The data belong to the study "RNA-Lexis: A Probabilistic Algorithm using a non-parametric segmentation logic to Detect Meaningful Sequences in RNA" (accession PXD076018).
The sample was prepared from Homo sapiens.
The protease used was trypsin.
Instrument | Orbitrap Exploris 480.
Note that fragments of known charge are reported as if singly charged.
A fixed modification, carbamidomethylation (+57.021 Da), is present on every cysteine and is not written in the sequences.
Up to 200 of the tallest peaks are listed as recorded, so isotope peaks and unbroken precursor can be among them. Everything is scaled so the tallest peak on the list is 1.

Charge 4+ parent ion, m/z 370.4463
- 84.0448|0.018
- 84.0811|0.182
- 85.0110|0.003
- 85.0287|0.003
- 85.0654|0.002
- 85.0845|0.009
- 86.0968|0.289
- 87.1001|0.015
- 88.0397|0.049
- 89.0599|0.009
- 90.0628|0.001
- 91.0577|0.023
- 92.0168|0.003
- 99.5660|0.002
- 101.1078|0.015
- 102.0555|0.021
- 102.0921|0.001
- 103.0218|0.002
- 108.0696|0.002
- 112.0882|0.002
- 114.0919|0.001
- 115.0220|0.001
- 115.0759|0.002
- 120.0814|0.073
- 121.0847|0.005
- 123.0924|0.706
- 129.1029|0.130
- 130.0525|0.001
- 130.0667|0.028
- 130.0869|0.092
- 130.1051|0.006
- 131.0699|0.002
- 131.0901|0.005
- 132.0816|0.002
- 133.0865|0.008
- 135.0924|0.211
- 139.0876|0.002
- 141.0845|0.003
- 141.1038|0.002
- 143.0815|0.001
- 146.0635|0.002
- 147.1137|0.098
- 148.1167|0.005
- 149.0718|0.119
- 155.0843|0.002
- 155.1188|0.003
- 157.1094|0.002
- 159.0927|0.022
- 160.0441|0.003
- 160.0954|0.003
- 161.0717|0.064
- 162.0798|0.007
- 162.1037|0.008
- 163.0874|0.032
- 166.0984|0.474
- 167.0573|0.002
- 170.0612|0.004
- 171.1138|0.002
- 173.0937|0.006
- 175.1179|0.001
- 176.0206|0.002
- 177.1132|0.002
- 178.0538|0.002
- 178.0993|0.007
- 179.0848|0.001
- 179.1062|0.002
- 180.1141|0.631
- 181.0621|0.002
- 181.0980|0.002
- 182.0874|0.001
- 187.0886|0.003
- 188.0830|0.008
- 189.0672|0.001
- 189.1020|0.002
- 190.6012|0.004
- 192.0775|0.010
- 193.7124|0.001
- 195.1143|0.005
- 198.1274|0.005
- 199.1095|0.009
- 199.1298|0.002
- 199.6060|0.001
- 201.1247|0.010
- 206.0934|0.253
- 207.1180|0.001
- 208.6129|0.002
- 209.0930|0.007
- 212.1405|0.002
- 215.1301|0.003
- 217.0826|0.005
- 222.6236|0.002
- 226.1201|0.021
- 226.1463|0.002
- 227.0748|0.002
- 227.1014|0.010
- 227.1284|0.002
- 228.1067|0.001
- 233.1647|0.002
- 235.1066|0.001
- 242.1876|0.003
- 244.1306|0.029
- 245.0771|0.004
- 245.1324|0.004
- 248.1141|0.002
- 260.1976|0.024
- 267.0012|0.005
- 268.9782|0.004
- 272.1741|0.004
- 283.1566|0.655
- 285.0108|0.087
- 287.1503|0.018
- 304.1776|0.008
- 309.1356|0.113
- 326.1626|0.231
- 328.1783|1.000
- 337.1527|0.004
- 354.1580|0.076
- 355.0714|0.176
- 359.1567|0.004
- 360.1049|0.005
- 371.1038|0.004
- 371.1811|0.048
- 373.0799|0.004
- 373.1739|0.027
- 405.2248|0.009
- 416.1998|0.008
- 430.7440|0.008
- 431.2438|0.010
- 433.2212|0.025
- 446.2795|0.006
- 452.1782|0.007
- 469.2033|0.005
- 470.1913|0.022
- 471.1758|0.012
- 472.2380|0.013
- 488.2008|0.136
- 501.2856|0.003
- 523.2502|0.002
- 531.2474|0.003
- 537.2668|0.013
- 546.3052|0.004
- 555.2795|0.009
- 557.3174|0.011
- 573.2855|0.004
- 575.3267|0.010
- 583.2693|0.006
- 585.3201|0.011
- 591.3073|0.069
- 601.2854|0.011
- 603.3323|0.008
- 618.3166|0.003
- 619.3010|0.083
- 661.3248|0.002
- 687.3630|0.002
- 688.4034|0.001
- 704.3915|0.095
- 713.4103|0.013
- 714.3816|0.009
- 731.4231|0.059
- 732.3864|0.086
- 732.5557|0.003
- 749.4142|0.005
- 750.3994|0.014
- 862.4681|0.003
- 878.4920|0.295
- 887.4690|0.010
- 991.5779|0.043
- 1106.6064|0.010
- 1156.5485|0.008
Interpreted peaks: E-H2O immonium (84.0448), K-NH3 immonium (84.0811), L/I immonium (86.0968), L/I immonium+i (87.1001), D immonium (88.0397), a1 (101.1078), E immonium (102.0555), R-NH3 immonium (112.0882), F immonium (120.0814), F immonium+i (121.0847), y1-H2O (129.1029), y1-NH3 (130.0869), y1-NH3+i (131.0901), y1 (147.1137), y1+i (148.1167), W immonium (159.0927), W immonium+i (160.0954), b3(2+) (187.0886), y3-NH3(2+) (215.1301), b2-H2O (226.1201), b2-NH3 (227.1014), b2-NH3+i (228.1067), y2-H2O (242.1876), b2 (244.1306), b2+i (245.1324), y2 (260.1976), b3 (373.1739), y6-H2O(2+) (430.7440), y3 (446.2795), b4-H2O (470.1913), b4-NH3 (471.1758), b4 (488.2008), y4 (575.3267), b5-H2O (583.2693), b5 (601.2854), y5-H2O (713.4103), y5 (731.4231), y6 (878.4920), y7 (991.5779), y8 (1106.6064)
Assignment: KDEDLFREWLK (confident, 99%)
Elemental formula: C68H103N17O20
Calculated mass: 1477.7565 Da
Mass error: -0.3 ppm
Share of listed intensity explained: 24%
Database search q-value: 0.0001
Taxon: Homo sapiens
Order not shown by the fragments: K1-D2